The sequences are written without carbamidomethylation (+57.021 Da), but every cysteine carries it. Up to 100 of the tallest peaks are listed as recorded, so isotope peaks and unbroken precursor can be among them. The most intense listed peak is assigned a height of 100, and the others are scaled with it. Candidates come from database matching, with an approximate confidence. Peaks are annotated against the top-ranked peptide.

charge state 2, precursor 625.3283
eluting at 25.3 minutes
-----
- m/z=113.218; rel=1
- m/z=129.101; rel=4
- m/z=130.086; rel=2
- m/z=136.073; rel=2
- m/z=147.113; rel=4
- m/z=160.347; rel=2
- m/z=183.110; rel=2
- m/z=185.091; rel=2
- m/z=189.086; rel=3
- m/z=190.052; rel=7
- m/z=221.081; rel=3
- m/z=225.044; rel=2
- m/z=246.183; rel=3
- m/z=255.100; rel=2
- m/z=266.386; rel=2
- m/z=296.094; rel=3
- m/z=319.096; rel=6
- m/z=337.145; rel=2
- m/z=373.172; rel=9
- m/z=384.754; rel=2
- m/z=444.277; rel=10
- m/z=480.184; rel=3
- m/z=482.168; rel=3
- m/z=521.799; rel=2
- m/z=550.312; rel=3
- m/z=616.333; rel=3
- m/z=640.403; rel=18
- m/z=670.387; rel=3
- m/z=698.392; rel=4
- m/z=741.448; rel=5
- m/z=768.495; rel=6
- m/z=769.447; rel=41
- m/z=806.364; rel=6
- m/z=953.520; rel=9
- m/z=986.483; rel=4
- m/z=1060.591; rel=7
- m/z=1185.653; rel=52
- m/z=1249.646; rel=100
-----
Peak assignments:
147.113,y1
246.183,y2
444.277,y4
640.403,y6
768.495,y7
384.754,y7^2
1060.591,y9
190.052,b1
319.096,b2
482.168,b3
806.364,b6
129.101,y1-H2O
130.086,y1-NH3
521.799,y9-H2O^2
986.483,b8-H2O
616.333,precursor-H2O^2
1249.646,precursor
136.073,Y immonium
Best match: (+42.01)-M(+15.99)EYKPVPTVK
Reliability: near certain, 99%
Modifications: acetylation on the N-terminus and oxidation on M1
Calculated mass: 1248.6424 Da
Explained intensity: 55%
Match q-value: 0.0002
Precursor neutral mass: 1248.642 Da
Order not shown by the fragments: P5-V6, P7-T8

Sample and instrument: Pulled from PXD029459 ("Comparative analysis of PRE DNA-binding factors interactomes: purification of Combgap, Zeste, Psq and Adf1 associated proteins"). This one is from Drosophila melanogaster. S2 nuclear extract immunoprecipitated with antibody-coupled protein A Sepharose, SDS elution, TCA precipitation, SDC reduction/alkylation, trypsin digestion, SDB-RPS StageTip cleanup; nanoLC C18 reverse phase, Orbitrap Fusion Lumos, DDA with HCD. Sample conditions: strain: S2 cells; material: nuclear extract; extract: immunoprecipitation eluate. Digestion: trypsin. What were the spectra measured on? Orbitrap Fusion Lumos.